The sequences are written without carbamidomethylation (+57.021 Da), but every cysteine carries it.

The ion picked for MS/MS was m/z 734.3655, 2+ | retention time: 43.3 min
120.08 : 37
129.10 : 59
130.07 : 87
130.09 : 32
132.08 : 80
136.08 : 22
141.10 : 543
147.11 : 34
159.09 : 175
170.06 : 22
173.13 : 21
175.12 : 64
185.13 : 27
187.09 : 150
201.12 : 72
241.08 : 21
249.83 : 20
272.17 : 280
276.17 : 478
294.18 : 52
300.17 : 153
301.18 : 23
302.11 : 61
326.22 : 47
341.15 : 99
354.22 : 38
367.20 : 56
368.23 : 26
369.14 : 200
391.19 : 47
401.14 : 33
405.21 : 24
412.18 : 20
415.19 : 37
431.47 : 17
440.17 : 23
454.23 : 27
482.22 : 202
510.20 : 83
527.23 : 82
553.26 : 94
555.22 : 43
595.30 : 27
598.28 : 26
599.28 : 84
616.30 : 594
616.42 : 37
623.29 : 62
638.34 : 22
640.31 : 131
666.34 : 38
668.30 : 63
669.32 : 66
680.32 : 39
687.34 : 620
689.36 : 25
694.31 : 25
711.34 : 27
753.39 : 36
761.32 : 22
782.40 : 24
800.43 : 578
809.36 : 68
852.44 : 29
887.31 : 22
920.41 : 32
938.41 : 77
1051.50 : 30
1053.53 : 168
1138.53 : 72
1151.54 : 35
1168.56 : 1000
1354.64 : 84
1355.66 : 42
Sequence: LWDD(-h2o)GVIAPQDTR
How sure: fairly confident, 85%
Other contenders: none close
Modified residues: dehydration on D4
Theoretical neutral mass: 1466.7154 Da
Precursor error: +0.7 ppm
Explained intensity: 64%
Bonds covered: 9 of 12
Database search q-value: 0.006
Precursor neutral mass: 1466.716 Da
Order not fixed by the main ion series: D4-V6, P9-Q10
Fragment ions: y11 at 1168.56 | y6 at 687.34 | y5 at 616.30 | y7 at 800.43 | y2 at 276.17 | a2 at 272.17 | internal DD(-h2o)GV at 369.14 | immonium W at 159.09 | y10 at 1053.53 | b2 at 300.17 | a6 at 640.31 | internal PQD at 341.15 | y5-NH3 at 599.28 | y12 at 1354.64 | y1 at 175.12 | b6 at 668.30 | internal WD at 302.11 | internal D(-h2o)GVI at 367.20 | y3 at 391.19 | b3 at 415.19 | y11-NH3 at 1151.54 | internal IA at 185.13 | internal APQD at 412.18

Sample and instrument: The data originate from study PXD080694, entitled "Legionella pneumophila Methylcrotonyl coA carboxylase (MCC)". Species listed for the study: Legionella pneumophila subsp. pneumophila and Legionella pneumophila subsp. pneumophila str. Philadelphia 1. StrepXT affinity purification, SDS-PAGE, gel band excision, digestion, LC-MS/MS on Orbitrap Exploris 240. Experimental condition: strain: Philadelphia 1 (ATCC 33152); extract: StrepXT affinity purification, SDS-PAGE gel band. Protease: trypsin. Instrument of acquisition: Orbitrap Exploris 240.